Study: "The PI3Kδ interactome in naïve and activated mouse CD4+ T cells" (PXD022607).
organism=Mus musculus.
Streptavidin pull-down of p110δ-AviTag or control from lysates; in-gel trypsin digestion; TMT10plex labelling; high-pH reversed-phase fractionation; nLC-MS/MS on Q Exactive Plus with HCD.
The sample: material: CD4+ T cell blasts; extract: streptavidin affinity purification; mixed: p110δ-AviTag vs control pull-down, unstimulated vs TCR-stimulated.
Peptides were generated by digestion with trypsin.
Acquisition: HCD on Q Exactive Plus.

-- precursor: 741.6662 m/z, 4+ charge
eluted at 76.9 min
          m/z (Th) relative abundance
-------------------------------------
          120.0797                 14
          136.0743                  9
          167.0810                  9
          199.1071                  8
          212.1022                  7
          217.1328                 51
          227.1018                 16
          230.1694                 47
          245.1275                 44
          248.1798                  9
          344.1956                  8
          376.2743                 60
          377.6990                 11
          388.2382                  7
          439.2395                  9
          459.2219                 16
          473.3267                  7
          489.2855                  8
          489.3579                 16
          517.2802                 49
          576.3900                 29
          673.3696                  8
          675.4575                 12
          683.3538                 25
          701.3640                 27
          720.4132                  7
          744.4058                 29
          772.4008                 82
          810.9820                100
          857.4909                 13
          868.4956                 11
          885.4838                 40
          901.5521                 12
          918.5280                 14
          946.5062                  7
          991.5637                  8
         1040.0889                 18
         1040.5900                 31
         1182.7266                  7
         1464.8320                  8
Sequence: (tmt)-GTEPSALPFVDPNARPLAPEVSIK(tmt)
Estimated confidence: 99%
Alternatives: none
Formula: C129[13C]8H221N31[15N]2O39 | Error: -6.0 ppm | Bonds covered: 14 of 23 | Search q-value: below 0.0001 | Taxon: Mus musculus | Measured neutral mass: 2962.636 Da | Stretches of unproven order: G1-T2, P4-S5, F9-V10, P12-R15, P16-A18, P19-E20
Annotation: imm F (120.0797), internal EP-CO (199.1071), internal PN (212.1022), internal PF-CO (217.1328), internal EP (227.1018), tag ion (230.1694), internal PF (245.1275), internal PFV (344.1956), y1 (376.2743), b2 (388.2382), internal PNAR (439.2395), internal PFVD (459.2219), a3 (489.2855), y2 (489.3579), b3 (517.2802), y3 (576.3900), a5 (673.3696), y4 (675.4575), b5-H2O (683.3538), b5 (701.3640), a6 (744.4058), b6 (772.4008), y13 2+ (810.9820), a7 (857.4909), y14 2+ (868.4956), b7 (885.4838), y6 (901.5521), y16 2+ (991.5637), y17 2+ (1040.0889), y17 2+ M+1 (1040.5900), y9 (1182.7266)